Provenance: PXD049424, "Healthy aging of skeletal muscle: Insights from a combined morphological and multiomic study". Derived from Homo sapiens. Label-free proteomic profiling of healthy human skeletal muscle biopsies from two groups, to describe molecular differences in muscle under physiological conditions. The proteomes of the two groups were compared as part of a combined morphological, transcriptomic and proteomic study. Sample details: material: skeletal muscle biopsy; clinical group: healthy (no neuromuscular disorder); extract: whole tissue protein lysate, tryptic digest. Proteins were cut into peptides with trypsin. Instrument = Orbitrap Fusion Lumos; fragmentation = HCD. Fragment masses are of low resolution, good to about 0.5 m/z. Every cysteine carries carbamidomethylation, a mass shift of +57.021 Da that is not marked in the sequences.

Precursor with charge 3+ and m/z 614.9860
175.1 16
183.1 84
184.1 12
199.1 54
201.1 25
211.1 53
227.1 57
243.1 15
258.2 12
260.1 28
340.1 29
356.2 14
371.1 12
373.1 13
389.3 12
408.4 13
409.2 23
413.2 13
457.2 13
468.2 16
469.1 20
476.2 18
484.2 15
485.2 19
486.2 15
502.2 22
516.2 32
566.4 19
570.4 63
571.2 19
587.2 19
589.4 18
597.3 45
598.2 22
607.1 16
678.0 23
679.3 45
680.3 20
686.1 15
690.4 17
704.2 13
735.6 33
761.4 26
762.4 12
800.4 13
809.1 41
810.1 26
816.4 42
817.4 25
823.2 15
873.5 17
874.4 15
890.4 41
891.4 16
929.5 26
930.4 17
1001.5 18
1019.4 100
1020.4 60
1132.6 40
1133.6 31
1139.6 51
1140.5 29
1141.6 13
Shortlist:
* PEFDGGTPILHYVLER: 99%
Chemical formula: C85H127N21O25
Theoretical neutral mass: 1841.9312 Da
Share of listed intensity explained: 39%
Bond coverage: 10 of 15
Measured neutral mass: 1841.936 Da
Ions assigned:
y9++	570.4
b2	227.1
a2	199.1
y9	1139.6
y5	679.3
y6	816.4
y14++	809.1
y13++	735.6
y4	516.2
y9 13C	1140.5
y5++	340.1
y7	929.5
b14-H2O++	761.4
y6 13C	817.4
y12++	678.0
y5 13C	680.3
y15++	873.5
y7 13C	930.4
y1	175.1
b3-H2O	356.2
b7	704.2